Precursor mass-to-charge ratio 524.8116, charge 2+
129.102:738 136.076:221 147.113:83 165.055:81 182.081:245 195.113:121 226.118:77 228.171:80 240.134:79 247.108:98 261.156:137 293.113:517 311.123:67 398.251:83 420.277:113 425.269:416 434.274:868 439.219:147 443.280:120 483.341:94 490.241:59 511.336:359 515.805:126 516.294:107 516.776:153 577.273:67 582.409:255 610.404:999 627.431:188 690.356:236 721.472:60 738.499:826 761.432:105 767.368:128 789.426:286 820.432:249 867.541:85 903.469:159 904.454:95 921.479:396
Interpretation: RQLIVKEY
Match confidence: 99%
Modified residues: none
Elemental formula: C48H81N13O13
Mass error: +0.9 ppm
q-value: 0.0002
Protein match: Annexin A3 (ANXA3, P12429)
Position in protein: 53-60
Precursor neutral mass: 1047.609 Da
Peak assignments: b5 (610.404); b7++ (434.274); b6 (738.499); y2-H2O (293.113); b7-H2O++ (425.269); b4 (511.336); a5 (582.409); y1 (182.081); immonium Y (136.076); y3 (439.219); precursor-H2O++ (515.805); precursor-NH3++ (516.294); a4 (483.341); b7 (867.541); b3 (398.251); internal-VK (228.171); y2 (311.123); b6-NH3 (721.472)
Likely interfering peptide: RAFDSIVNK (2+), giving y1 (147.113); y2 (261.156); b4 (490.241); b5 (577.273); b6 (690.356); b7 (789.426); b8 (903.469)

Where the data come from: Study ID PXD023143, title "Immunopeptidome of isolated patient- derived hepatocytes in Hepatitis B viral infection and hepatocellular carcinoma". Organism of origin: Homo sapiens. Recorded for this sample: extract: HLA-I bound peptides (immunoprecipitation). The samples were not digested with a protease. How were the spectra acquired? On Orbitrap Fusion Lumos, using HCD.